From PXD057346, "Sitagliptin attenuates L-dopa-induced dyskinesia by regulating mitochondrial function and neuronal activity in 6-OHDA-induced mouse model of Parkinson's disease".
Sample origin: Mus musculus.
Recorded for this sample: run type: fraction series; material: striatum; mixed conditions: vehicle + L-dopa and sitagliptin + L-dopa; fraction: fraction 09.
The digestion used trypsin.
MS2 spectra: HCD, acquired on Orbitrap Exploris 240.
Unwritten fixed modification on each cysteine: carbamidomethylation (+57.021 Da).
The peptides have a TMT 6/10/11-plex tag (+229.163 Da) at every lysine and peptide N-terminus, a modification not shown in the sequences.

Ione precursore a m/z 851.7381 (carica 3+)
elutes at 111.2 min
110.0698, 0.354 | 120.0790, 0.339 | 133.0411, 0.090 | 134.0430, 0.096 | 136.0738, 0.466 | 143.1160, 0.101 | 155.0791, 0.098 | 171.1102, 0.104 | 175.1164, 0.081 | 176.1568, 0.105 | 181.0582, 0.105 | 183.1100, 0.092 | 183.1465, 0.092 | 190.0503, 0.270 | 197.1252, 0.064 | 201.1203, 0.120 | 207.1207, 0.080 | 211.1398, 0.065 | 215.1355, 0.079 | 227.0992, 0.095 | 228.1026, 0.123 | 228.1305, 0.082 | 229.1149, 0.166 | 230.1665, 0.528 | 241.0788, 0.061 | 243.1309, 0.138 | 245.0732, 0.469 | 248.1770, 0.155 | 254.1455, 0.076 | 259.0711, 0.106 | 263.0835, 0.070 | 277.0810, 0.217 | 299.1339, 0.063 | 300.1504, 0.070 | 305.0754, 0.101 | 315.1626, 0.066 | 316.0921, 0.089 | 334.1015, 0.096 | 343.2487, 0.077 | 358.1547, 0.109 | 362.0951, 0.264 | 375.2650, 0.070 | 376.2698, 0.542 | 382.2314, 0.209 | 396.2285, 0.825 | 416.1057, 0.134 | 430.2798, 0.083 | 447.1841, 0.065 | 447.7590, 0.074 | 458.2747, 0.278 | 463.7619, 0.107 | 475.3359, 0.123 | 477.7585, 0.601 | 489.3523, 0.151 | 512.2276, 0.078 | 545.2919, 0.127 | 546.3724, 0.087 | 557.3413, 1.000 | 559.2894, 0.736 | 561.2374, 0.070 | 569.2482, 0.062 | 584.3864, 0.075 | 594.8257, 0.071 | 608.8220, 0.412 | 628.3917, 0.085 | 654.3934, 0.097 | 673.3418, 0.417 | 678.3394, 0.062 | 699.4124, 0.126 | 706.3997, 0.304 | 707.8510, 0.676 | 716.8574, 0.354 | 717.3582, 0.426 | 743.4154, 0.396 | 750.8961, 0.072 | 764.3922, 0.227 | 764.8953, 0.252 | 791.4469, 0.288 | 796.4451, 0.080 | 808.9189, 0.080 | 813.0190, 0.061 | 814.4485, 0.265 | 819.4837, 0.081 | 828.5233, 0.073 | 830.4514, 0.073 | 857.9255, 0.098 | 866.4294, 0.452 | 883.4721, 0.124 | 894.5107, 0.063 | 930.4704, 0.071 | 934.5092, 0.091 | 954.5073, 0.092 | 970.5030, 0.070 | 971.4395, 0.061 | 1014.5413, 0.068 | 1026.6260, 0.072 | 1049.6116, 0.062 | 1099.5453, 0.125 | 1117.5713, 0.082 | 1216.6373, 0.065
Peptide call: DLVPHYYVESIADLM[Oxidation]EGLED [firm]
Modified residues: oxidation on M15; Molecular formula: C111[13C]4H174N23[15N]O39S; Calculated mass: 2552.2195 Da; Bonds covered: 13 of 19; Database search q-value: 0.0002; Neutral mass: 2552.192 Da
Identified fragments:
| m/z | ion |
|---|---|
| 134.0430 | y1 |
| 263.0835 | y2 |
| 458.2747 | b2 |
| 557.3413 | b3 |
| 654.3934 | b4 |
| 791.4469 | b5 |
| 396.2285 | b5 2+ |
| 954.5073 | b6 |
| 477.7585 | b6 2+ |
| 1117.5713 | b7 |
| 559.2894 | b7 2+ |
| 1216.6373 | b8 |
| 608.8220 | b8 2+ |
| 673.3418 | b9 2+ |
| 716.8574 | b10 2+ |
| 808.9189 | b12 2+ |
| 866.4294 | b13 2+ |
| 245.0732 | y2-H2O |
| 358.1547 | y3-H2O |
| 707.8510 | b10-H2O 2+ |
| 764.3922 | b11-H2O 2+ |
| 430.2798 | a2 |
| 143.1160 | int. GL-CO |
| 171.1102 | int. GL |
| 183.1100 | int. SI-H2O |
| 197.1252 | int. VP |
| 201.1203 | int. SI |
| 215.1355 | int. LE-CO |
| 229.1149 | int. VE |
| 243.1309 | int. LE |
| 259.0711 | int. M[Oxidation]E-H2O |
| 277.0810 | int. M[Oxidation]E |
| 300.1504 | int. IAD |
| 316.0921 | int. M[Oxidation]EG-H2O |
| 334.1015 | int. M[Oxidation]EG |
| 447.1841 | int. ADLM[Oxidation] |
| 561.2374 | int. PHYY |
| 110.0698 | immonium H |
| 136.0738 | immonium Y |
| 230.1665 | tag ion |
| 717.3582 | b10 2+ iso1 |
| 764.8953 | b11-H2O 2+ iso1 |